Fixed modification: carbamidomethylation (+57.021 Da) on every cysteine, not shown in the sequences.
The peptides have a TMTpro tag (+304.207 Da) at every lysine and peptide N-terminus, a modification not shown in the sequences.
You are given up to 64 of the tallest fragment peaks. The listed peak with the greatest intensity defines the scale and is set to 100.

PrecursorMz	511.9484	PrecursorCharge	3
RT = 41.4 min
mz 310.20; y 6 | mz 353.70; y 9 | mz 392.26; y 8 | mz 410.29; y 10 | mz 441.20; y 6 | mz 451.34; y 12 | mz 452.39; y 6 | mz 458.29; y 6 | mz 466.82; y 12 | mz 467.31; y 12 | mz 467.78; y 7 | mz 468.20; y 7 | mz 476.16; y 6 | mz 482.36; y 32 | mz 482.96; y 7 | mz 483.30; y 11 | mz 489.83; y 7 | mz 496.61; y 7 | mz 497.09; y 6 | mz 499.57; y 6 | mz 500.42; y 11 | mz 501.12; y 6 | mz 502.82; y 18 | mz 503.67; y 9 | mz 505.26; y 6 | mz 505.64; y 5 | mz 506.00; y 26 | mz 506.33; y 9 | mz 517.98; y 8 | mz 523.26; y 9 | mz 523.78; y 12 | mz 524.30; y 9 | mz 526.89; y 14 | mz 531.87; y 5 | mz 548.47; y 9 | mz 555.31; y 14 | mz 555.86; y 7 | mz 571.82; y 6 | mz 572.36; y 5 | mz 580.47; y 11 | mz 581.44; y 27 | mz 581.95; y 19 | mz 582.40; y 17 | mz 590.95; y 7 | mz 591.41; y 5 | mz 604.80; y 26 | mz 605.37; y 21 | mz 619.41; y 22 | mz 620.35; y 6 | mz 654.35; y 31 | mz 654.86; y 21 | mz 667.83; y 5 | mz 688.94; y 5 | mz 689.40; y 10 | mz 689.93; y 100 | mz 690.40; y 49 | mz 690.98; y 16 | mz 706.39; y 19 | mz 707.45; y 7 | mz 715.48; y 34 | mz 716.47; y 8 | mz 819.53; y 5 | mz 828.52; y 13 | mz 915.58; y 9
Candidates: {"SPPEISHGVVAH": 0.99}
Elemental formula: C62[13C]7H109N17[15N]2O20; Error: -2.5 ppm; Backbone bonds with an ion: 10 of 11; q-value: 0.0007; Neutral mass: 1532.823 Da; Stretches of unproven order: P3-E4
Annotated peaks:
482.36: y5
619.41: y6
310.20: y6 2+
706.39: y7
353.70: y7 2+
819.53: y8
410.29: y8 2+
523.26: y10 2+
571.82: y11 2+
392.26: b1
715.48: b4
828.52: b5
915.58: b6
458.29: b6 2+
526.89: b7 2+
555.31: b8 2+
604.80: b9 2+
654.35: b10 2+
689.93: b11 2+
506.00: parent-H2O 3+
620.35: y6 isotope
707.45: y7 isotope
716.47: b4 isotope

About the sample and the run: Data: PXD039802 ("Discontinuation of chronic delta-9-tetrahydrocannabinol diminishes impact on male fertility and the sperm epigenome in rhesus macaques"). Taxonomy: Macaca mulatta. Sample details: run type: fraction series; material: seminal fluid; mixed conditions: pre-THC, moderate THC, heavy THC and post-discontinuation samples plus pooled reference. The proteins had been digested by trypsin. Spectra were acquired on Orbitrap Fusion. Fragment masses are of low resolution, good to about 0.5 m/z.